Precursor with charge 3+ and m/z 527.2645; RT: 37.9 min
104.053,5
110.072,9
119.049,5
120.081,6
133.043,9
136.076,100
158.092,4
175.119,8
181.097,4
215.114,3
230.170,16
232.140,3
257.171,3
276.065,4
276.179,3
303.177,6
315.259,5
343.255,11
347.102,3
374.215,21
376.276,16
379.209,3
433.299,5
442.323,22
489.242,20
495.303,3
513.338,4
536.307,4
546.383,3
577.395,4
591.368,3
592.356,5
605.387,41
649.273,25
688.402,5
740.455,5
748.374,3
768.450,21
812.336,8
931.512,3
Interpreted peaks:
| m/z | ion |
|---|---|
| 133.043 | imm. C(cam) |
| 136.076 | imm. Y |
| 158.092 | y1-NH3 |
| 175.119 | y1 |
| 215.114 | y2-NH3 |
| 230.170 | tag ion |
| 232.140 | y2 |
| 276.065 | int(C[Carbamidomethyl]D) |
| 303.177 | y3 |
| 315.259 | a1 |
| 343.255 | b1 |
| 347.102 | int(C[Carbamidomethyl]DA) |
| 374.215 | y4 |
| 442.323 | b2 |
| 489.242 | y5 |
| 577.395 | a3 |
| 605.387 | b3 |
| 649.273 | y6 |
| 740.455 | a4 |
| 768.450 | b4 |
| 812.336 | y7 |
| 931.512 | b5 |
Best hit: [TMT6plex]-IVYYYC[Carbamidomethyl]DAAGR, almost certain, 99%
Share of listed intensity explained: 80%; Backbone bonds with an ion: 10 of 10; Source protein: Phosphoacetylglucosamine mutase (Pgm3, A6I1U8); Protein positions: 282-292; Organism: Rattus norvegicus; Observed mass: 1578.772 Da; Order not fixed by the main ion series: none

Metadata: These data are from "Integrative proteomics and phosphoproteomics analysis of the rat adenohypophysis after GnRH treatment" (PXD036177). Species of origin: Rattus norvegicus. Protein digestion was performed with trypsin. The mass spectrometer used was Q Exactive HF, with HCD as the fragmentation method.